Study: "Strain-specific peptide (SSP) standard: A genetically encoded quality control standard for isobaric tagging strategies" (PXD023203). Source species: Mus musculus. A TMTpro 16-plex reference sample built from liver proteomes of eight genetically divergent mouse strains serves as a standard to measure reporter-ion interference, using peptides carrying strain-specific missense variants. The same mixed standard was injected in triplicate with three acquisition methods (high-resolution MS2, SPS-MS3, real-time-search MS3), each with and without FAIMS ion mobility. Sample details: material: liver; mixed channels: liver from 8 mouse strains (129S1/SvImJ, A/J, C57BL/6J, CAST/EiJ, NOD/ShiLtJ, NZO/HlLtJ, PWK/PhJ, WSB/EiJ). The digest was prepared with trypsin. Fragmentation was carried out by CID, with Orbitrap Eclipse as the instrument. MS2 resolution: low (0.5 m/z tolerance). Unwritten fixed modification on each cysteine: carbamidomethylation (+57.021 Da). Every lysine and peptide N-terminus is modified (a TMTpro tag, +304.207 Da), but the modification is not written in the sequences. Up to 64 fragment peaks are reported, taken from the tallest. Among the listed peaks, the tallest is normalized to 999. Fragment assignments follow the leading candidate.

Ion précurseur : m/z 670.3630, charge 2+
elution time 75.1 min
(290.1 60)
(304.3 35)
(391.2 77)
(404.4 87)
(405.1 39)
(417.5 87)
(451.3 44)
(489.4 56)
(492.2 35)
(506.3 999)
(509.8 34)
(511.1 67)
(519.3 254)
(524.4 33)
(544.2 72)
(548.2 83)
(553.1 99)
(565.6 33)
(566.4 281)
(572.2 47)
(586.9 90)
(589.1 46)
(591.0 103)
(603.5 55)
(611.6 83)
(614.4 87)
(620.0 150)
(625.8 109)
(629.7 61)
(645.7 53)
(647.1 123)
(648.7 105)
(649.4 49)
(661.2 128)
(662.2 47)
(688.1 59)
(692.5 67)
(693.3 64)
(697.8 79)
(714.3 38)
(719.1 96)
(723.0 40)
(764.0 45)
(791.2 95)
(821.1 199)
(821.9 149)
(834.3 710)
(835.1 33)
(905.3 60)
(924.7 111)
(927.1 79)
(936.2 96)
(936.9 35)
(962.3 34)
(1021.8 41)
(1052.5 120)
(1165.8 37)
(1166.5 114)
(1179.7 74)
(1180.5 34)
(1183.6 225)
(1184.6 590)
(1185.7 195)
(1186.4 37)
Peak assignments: y4 at 506.3, y7 +EAD at 821.1, y8 +D at 936.2, b1 +V at 404.4, b2 +D at 519.3, b5 +EAD at 834.3, b6 +A at 905.3, b7 +F at 1052.5, prec-H2O²⁺ at 661.2
Proposed sequence: VDEADAFLR
How sure: 99%
Mods: only the fixed ones
Formula: C53[13C]7H95N13[15N]2O19
Mass error: +0.8 ppm
Organism: Mus musculus
Precursor neutral mass: 1338.711 Da
Cleavage: one end was not made by the enzyme